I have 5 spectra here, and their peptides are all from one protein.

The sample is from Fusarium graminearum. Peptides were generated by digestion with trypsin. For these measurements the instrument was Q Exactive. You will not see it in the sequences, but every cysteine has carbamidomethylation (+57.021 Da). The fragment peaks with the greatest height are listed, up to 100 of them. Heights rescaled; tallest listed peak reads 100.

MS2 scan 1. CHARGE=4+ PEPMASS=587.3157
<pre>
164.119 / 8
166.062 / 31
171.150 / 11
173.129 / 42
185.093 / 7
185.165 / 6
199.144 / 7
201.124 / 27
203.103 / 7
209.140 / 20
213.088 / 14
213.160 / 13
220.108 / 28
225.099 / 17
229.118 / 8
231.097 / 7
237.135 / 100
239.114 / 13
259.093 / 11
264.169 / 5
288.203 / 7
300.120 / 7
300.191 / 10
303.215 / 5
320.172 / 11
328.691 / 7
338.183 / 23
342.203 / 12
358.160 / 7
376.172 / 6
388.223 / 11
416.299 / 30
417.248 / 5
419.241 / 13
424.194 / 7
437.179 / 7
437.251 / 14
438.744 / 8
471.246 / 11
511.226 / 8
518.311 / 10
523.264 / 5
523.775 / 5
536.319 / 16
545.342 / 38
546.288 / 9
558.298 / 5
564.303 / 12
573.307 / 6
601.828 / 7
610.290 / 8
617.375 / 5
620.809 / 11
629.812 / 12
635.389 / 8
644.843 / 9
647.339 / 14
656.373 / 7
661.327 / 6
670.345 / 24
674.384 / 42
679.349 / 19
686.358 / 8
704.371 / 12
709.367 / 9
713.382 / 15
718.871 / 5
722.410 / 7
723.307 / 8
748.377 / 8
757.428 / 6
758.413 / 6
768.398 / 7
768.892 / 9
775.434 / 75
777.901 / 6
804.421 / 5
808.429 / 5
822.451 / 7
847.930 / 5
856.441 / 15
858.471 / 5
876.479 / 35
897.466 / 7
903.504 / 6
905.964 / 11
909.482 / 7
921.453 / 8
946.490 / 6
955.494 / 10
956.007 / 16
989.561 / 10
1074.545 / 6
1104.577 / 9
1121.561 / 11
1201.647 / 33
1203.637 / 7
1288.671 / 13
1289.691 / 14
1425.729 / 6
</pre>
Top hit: VHTVVVSAQHSPDITTEELRK, very strong
Ions assigned:
* 237.135 = b2
* 775.434 = y6
* 674.384 = y5
* 173.129 = TV-28 internal
* 545.342 = y4
* 876.479 = y7
* 1201.647 = y10
* 416.299 = y3
* 201.124 = TV internal
* 670.345 = b13-18^2
* 338.183 = b3
* 209.140 = a2
* 679.349 = b13^2
* 225.099 = HS internal
* 536.319 = b5
* 856.441 = y15^2
* 437.251 = b4
* 213.088 = PD internal
* 239.114 = HT internal
* 1288.671 = y11
* 419.241 = b4-18
* 704.371 = y12-18^2
* 564.303 = b11-18^2
* 905.964 = y16^2
* 320.172 = b3-18
* 388.223 = y6^2
* 259.093 = EE internal
* 171.150 = VV-28 internal
* 300.191 = TVV internal
* 989.561 = y8
* 955.494 = y17^2
* 518.311 = b5-18
* 768.892 = y13-17^2
* 644.843 = y11^2
* 635.389 = b6
* 438.744 = y7^2
* 229.118 = DI internal
* 199.144 = VV internal
* 897.466 = y16-17^2
* 424.194 = SAQH internal
* 300.120 = SPD internal
* 768.398 = y13-18^2
* 328.691 = y5-18^2
* 203.103 = TT internal
* 656.373 = y5-18
* 185.093 = SP internal
* 437.179 = HSPD internal
* 231.097 = TE internal
* 903.504 = b9-18
* 758.413 = y6-17
* 1425.729 = y12
* 757.428 = y6-18
* 777.901 = b15-17^2
* 946.490 = y17-18^2
* 573.307 = b11^2
* 617.375 = b6-18
* 264.169 = y4-18^2
* 847.930 = y15-17^2
* 558.298 = b16^3
* 303.215 = y2
* 858.471 = y7-18

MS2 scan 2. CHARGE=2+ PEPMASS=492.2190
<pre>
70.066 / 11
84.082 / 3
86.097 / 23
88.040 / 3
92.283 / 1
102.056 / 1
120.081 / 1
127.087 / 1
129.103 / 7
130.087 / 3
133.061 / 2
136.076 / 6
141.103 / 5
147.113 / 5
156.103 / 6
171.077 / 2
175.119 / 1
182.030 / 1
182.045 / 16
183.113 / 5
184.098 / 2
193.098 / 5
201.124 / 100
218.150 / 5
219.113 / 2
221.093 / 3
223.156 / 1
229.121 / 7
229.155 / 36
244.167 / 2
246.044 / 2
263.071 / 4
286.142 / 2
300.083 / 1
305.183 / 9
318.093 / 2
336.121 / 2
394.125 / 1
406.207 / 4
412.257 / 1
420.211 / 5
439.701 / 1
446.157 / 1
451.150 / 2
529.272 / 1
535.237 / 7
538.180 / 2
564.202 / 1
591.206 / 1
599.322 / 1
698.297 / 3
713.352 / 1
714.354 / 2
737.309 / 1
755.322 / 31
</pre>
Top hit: DIGYDDSAK, very strong
Ions assigned:
* 201.124 = a2
* 755.322 = y7
* 86.097 = L/I immonium
* 305.183 = y3
* 129.103 = y1-18
* 229.121 = b2
* 535.237 = y5
* 136.076 = Y immonium
* 420.211 = y4
* 147.113 = y1
* 193.098 = GY-28 internal
* 218.150 = y2
* 88.040 = a1
* 84.082 = K-17 immonium
* 698.297 = y6
* 130.087 = y1-17
* 221.093 = GY internal
* 286.142 = b3
* 451.150 = GYDD internal
* 318.093 = DDS internal
* 336.121 = GYD internal
* 737.309 = y7-18
* 300.083 = DDS-18 internal
* 394.125 = YDD internal

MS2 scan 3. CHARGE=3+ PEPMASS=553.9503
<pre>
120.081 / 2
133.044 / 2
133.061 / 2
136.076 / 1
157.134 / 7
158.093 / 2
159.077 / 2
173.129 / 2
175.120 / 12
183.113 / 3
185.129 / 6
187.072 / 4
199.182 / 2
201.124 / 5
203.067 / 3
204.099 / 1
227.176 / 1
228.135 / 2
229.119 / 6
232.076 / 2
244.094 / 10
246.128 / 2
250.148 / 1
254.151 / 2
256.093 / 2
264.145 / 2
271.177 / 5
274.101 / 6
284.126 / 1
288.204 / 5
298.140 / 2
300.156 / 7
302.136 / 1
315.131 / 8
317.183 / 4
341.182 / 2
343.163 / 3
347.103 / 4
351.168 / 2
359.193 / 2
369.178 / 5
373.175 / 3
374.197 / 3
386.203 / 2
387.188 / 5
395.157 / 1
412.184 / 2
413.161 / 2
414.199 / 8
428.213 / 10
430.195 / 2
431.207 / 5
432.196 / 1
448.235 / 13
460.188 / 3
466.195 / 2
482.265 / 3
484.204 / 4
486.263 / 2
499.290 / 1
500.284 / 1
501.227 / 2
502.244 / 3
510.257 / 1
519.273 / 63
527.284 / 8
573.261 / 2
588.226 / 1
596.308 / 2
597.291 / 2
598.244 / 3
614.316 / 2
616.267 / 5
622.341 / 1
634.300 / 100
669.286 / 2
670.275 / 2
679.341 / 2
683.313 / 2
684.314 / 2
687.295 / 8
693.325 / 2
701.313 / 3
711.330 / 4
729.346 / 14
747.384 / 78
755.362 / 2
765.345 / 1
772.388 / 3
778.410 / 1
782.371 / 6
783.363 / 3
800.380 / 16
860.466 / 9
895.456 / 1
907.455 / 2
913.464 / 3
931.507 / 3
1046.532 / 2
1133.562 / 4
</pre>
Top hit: IADQVSDAILDACLR, very strong
Ions assigned:
* 634.300 = y5
* 747.384 = y6
* 519.273 = y4
* 800.380 = b8
* 729.346 = b7
* 448.235 = y3
* 175.120 = y1
* 244.094 = DQ internal
* 428.213 = b4
* 860.466 = y7
* 315.131 = ADQ internal
* 414.199 = ADQV internal
* 527.284 = b5
* 157.134 = a2
* 300.156 = b3
* 185.129 = b2
* 229.119 = LD internal
* 782.371 = b8-18
* 288.204 = y2
* 431.207 = y3-17
* 271.177 = y2-17
* 387.188 = SDAI internal
* 201.124 = LD-28 internal
* 347.103 = DAC internal
* 711.330 = b7-18
* 187.072 = AD internal
* 1133.562 = y10
* 931.507 = y8
* 203.067 = SD internal
* 343.163 = DQV internal
* 373.175 = VSDA internal
* 374.197 = y6^2
* 772.388 = a8
* 502.244 = y4-17
* 913.464 = b9
* 460.188 = LDAC internal
* 597.291 = b6-17
* 614.316 = b6
* 1046.532 = y9
* 159.077 = AD-28 internal
* 158.093 = y1-17
* 133.044 = C(cam) immonium
* 232.076 = AC internal
* 199.182 = IL-28 internal
* 228.135 = QV internal
* 596.308 = b6-18
* 430.195 = DQVS internal
* 895.456 = b9-18
* 227.176 = IL internal
* 499.290 = a5
* 302.136 = VSD internal
* 510.257 = b5-17
* 284.126 = VSD-18 internal

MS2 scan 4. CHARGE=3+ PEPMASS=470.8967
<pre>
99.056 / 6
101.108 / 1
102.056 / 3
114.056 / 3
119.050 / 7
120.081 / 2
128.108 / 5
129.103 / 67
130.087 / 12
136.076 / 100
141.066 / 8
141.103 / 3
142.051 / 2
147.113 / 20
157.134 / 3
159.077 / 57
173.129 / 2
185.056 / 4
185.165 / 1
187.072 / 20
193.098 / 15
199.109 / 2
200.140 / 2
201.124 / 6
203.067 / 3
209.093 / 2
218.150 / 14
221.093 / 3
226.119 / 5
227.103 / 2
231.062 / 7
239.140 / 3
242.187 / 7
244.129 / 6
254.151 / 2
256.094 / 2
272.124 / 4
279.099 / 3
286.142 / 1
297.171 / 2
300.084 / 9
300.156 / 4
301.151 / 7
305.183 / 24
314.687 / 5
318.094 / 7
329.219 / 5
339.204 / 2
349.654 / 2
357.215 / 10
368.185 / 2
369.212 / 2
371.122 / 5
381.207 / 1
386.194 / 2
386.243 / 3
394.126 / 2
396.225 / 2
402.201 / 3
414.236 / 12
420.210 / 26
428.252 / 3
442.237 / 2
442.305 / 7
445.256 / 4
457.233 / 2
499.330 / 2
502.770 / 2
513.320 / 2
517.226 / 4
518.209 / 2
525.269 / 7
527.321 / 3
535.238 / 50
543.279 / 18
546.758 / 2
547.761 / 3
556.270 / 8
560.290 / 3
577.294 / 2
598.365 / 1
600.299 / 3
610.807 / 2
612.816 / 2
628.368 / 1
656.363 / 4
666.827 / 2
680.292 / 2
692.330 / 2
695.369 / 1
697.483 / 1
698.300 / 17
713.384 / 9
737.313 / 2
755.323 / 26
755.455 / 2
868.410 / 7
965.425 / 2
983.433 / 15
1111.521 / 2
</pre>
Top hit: DAIKDIGYDDSAK, very strong
Ions assigned:
* 136.076 = Y immonium
* 129.103 = y1-18
* 159.077 = a2
* 535.238 = y5
* 420.210 = y4
* 755.323 = y7
* 305.183 = y3
* 187.072 = b2
* 147.113 = y1
* 543.279 = b5
* 698.300 = y6
* 193.098 = GY-28 internal
* 983.433 = y9
* 218.150 = y2
* 414.236 = KDIG internal
* 130.087 = y1-17
* 357.215 = IKD internal
* 300.084 = DDS-18 internal
* 713.384 = b7
* 556.270 = y10^2
* 318.094 = DDS internal
* 868.410 = y8
* 525.269 = b5-18
* 231.062 = DD internal
* 242.187 = IK internal
* 201.124 = y2-17
* 244.129 = KD internal
* 517.226 = y5-18
* 185.056 = DS-18 internal
* 300.156 = b3
* 656.363 = b6
* 221.093 = GY internal
* 402.201 = y4-18
* 428.252 = b4
* 547.761 = y10-17^2
* 279.099 = YD internal
* 203.067 = DS internal
* 200.140 = y2-18
* 349.654 = y6^2
* 394.126 = YDD internal
* 737.313 = y7-18
* 965.425 = y9-18
* 1111.521 = y10
* 680.292 = y6-18
* 612.816 = y11^2
* 518.209 = y5-17
* 286.142 = DIG internal
* 101.108 = K immonium
* 695.369 = b7-18
* 628.368 = a6

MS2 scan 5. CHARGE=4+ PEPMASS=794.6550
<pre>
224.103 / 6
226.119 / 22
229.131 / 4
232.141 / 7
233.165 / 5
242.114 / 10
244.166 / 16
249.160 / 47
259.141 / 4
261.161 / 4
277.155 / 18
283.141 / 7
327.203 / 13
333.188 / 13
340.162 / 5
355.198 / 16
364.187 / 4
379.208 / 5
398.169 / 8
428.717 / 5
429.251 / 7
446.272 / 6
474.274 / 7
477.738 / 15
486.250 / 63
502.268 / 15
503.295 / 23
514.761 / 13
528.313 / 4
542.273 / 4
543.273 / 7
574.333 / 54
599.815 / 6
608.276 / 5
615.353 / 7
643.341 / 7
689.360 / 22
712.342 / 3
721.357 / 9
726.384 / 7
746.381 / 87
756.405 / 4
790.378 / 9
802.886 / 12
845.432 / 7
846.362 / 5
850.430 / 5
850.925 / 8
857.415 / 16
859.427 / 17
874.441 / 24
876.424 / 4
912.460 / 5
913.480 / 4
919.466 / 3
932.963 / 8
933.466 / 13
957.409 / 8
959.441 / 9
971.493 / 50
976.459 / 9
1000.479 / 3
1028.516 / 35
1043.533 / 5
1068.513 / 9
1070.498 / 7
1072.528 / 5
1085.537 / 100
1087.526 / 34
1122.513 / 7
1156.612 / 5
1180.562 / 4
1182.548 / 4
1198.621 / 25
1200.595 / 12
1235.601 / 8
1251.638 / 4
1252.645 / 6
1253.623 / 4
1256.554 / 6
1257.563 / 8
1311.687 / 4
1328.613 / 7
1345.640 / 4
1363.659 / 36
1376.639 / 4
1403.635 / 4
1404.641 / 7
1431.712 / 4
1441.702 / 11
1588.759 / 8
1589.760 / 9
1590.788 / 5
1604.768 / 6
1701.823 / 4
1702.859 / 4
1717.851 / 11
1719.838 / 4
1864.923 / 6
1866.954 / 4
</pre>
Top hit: YLSDETIYHIQPSGLFIIGGPQGDAGLTGR, very strong
Ions assigned:
* 1085.537 = y12
* 746.381 = y8
* 486.250 = y10^2
* 574.333 = y6
* 971.493 = y10
* 249.160 = a2
* 1363.659 = b11
* 1028.516 = y11
* 1198.621 = y13
* 874.441 = y9
* 503.295 = y5
* 226.119 = QP internal
* 689.360 = y7
* 277.155 = b2
* 859.427 = b15^2
* 355.198 = PSGL internal
* 857.415 = y9-17
* 477.738 = y10-17^2
* 502.268 = PSGLF internal
* 933.466 = b16^2 M+1
* 333.188 = y3
* 514.761 = y11^2
* 802.886 = b14^2
* 1717.851 = b15
* 242.114 = PSG internal
* 1068.513 = y12-17
* 1235.601 = b10
* 398.169 = PQGD internal
* 850.925 = b15-18^2 M+1
* 932.963 = b16^2
* 232.141 = y2
* 615.353 = PSGLFI internal
* 429.251 = y4-17
* 283.141 = GPQ internal
* 1122.513 = b9
* 543.273 = y12^2
* 224.103 = PSG-18 internal
* 446.272 = y4
* 1864.923 = b16
* 599.815 = y13^2
* 1604.768 = b14
* 233.165 = LF-28 internal
* 850.430 = b15-18^2
* 428.717 = y9-18^2
* 340.162 = GGPQ internal
* 379.208 = HIQ internal
* 364.187 = b3
* 542.273 = YHIQ internal
* 1345.640 = b11-18
* 261.161 = LF internal
Apparently also in the isolation window: DNQLHSFDLEGFWM(+15.99)DVGQPK (3+, m/z 793.69): y2 244.166, y5 528.313, b5 608.276, y6 643.341, y7 790.378, b8 957.409, y8 976.459, b9 1070.498, b11 1256.554, b12 1403.635

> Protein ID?
S-adenosylmethionine synthase (FUG_LOCUS431796, A0A4U9FA55, Gibberella zeae).

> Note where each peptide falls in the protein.
IADQVSDAILDACLR (39-53), DAIKDIGYDDSAK (91-103), DIGYDDSAK (95-103), VHTVVVSAQHSPDITTEELRK (176-196), YLSDETIYHIQPSGLFIIGGPQGDAGLTGR (211-240).

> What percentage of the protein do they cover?
79 of 372 amino acid residues (21%).